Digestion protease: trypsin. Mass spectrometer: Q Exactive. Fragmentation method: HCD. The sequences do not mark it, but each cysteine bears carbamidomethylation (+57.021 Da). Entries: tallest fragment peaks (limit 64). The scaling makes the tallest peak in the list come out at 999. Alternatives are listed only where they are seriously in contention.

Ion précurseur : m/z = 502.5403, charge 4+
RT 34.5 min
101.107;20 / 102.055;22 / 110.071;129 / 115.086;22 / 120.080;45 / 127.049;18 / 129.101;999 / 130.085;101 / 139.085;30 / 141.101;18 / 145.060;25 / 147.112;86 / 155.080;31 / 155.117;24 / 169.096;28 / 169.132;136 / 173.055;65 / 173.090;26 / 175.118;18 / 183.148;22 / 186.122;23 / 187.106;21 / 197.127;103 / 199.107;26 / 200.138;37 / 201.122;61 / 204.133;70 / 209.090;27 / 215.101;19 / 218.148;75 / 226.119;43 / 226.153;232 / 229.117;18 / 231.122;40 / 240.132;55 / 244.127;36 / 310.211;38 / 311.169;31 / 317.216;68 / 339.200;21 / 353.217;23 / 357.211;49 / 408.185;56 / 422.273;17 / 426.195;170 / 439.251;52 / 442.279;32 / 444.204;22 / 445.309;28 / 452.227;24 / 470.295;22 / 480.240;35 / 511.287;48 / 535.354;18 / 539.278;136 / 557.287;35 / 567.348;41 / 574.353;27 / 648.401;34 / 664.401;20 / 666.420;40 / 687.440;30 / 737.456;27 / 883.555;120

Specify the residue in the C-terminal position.
Lysine [K].

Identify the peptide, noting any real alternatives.
EAKDLVDGAPKPVLEKVAK
Match probability: 0.99
Alternatives: -

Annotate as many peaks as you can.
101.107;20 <imm(K)> / 102.055;22 <a1> / 110.071;129 <?> / 115.086;22 <?> / 120.080;45 <?> / 127.049;18 <?> / 129.101;999 <y1-H2O> / 130.085;101 <y1-NH3> / 139.085;30 <?> / 141.101;18 <?> / 145.060;25 <?> / 147.112;86 <y1> / 155.080;31 <?> / 155.117;24 <?> / 169.096;28 <?> / 169.132;136 <?> / 173.055;65 <?> / 173.090;26 <a2> / 175.118;18 <?> / 183.148;22 <?> / 186.122;23 <?> / 187.106;21 <?> / 197.127;103 <?> / 199.107;26 <?> / 200.138;37 <y2-H2O> / 201.122;61 <y2-NH3> / 204.133;70 <?> / 209.090;27 <?> / 215.101;19 <?> / 218.148;75 <y2> / 226.119;43 <?> / 226.153;232 <?> / 229.117;18 <?> / 231.122;40 <?> / 240.132;55 <?> / 244.127;36 <?> / 310.211;38 <int PVL> / 311.169;31 <b3-H2O> / 317.216;68 <y3> / 339.200;21 <?> / 353.217;23 <?> / 357.211;49 <int KDL> / 408.185;56 <?> / 422.273;17 <int PKPV> / 426.195;170 <b4-H2O> / 439.251;52 <int PVLE> / 442.279;32 <y8++> / 444.204;22 <b4> / 445.309;28 <y4> / 452.227;24 <?> / 470.295;22 <int VLEK> / 480.240;35 <?> / 511.287;48 <?> / 535.354;18 <int PKPVL> / 539.278;136 <b5-H2O> / 557.287;35 <b5> / 567.348;41 <int PVLEK> / 574.353;27 <y5> / 648.401;34 <?> / 664.401;20 <int PKPVLE> / 666.420;40 <?> / 687.440;30 <y6> / 737.456;27 <?> / 883.555;120 <y8>